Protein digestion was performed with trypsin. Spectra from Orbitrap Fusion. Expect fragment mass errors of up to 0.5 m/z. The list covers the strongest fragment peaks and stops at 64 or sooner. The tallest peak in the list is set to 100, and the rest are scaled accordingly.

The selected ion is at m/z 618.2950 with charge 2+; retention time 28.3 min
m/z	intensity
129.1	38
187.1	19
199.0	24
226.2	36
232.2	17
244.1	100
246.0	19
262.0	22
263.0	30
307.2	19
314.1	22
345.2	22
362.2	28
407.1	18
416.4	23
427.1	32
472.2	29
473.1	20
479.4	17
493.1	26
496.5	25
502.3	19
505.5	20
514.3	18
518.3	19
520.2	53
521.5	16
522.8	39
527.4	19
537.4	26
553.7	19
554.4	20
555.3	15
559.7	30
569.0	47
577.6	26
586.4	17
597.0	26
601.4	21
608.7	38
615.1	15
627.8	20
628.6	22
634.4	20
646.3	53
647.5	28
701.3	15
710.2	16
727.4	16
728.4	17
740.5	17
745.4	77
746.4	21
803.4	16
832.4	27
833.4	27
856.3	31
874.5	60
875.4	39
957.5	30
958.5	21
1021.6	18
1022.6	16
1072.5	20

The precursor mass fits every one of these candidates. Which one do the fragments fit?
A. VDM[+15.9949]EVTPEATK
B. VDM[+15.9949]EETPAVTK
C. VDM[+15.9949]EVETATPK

Option C. Matches (b and y ions) = 6 for A, 5 for B and 9 for C.

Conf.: 0.99
Explained peaks: y2 244.1; y7 745.4; y8 874.5; y6 646.3; y10^2+ 569.0; y8 M+1 875.4; y1-H2O 129.1; y2-H2O 226.2; b3 362.2; y6 M+1 647.5; y4 416.4; y3 345.2; y7 M+1 746.4; a2 187.1; y9 1021.6; y7-NH3 728.4; b6-H2O 701.3